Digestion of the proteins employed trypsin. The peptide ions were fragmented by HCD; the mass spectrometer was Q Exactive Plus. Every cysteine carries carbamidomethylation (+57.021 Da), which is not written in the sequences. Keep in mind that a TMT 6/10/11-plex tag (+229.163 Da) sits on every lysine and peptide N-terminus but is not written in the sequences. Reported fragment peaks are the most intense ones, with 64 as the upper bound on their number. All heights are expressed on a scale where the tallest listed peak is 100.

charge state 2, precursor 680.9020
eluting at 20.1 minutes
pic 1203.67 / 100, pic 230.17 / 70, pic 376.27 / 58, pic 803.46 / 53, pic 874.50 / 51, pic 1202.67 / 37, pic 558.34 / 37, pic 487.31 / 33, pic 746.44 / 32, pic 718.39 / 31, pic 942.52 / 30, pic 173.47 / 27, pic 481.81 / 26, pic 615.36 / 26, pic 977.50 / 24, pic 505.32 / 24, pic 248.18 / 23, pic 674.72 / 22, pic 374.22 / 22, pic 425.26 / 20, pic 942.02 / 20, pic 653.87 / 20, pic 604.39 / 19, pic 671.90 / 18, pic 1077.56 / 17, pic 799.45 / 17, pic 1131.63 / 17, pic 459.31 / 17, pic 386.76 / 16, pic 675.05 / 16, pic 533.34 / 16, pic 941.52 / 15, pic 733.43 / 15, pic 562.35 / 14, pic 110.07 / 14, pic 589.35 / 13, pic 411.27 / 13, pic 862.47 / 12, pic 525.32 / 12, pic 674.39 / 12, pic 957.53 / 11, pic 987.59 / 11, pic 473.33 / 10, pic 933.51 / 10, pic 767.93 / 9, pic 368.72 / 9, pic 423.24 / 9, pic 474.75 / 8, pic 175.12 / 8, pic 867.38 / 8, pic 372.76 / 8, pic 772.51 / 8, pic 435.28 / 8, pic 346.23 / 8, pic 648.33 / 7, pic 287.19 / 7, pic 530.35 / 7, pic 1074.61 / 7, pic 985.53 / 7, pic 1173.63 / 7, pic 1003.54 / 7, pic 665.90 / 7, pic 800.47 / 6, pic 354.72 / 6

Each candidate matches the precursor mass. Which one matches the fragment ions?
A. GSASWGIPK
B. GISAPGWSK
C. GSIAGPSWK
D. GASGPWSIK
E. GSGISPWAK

Candidate C: GSIAGPSWK. Looking at matched b and y ions, we get 7 for A, 8 for B, 14 for C, 4 for D and 6 for E.

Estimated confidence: 0.99
Explained peaks: y1 = 376.27, y2 = 562.35, y4 = 746.44, y5 = 803.46, y6 = 874.50, y7 = 987.59, y8 = 1074.61, b1 = 287.19, b2 = 374.22, b3 = 487.31, b4 = 558.34, b5 = 615.36, b7 = 799.45, b8 = 985.53, a2 = 346.23, a3 = 459.31, a4 = 530.35, a8 = 957.53, parent-H2O(2+) = 671.90, tag ion = 230.17